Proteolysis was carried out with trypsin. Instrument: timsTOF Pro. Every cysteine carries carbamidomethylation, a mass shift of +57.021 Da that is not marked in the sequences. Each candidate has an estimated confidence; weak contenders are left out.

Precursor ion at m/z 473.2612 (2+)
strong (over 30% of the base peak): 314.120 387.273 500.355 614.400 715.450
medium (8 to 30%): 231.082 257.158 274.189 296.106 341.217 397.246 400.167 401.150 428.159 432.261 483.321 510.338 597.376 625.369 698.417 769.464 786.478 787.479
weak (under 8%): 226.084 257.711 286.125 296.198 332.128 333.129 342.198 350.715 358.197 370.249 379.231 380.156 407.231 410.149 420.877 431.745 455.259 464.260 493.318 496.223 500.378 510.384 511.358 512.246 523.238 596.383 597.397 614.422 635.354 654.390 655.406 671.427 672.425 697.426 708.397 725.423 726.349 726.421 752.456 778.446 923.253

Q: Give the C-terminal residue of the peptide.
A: It is arginine (R).

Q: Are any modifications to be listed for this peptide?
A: Yes, this peptide carries formylation on the N-terminus.

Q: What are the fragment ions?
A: 274.189 y2, 387.273 y3, 500.355 y4, 614.400 y5, 715.450 y6, 786.478 y7, 231.082 b2, 332.128 b3, 257.158 y2-NH3, 370.249 y3-NH3, 483.321 y4-NH3, 597.376 y5-NH3, 697.426 y6-H2O, 698.417 y6-NH3, 769.464 y7-NH3, 314.120 b3-H2O, 428.159 b4-H2O, 464.260 precursor-H2O^2, 341.217 internal-NLI

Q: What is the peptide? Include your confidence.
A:
1. [+27.9949]-MATNLIVR (prob. 90%)

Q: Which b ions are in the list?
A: b2 and b3.

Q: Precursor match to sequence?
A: From the calculated m/z, 473.2629, an error of -3.7 ppm follows.

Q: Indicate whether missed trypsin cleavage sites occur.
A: No missed cleavages.

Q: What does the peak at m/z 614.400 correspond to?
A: The peak at m/z 614.400 is the ion y5, which here means the last 5 residues (NLIVR), charge 1+.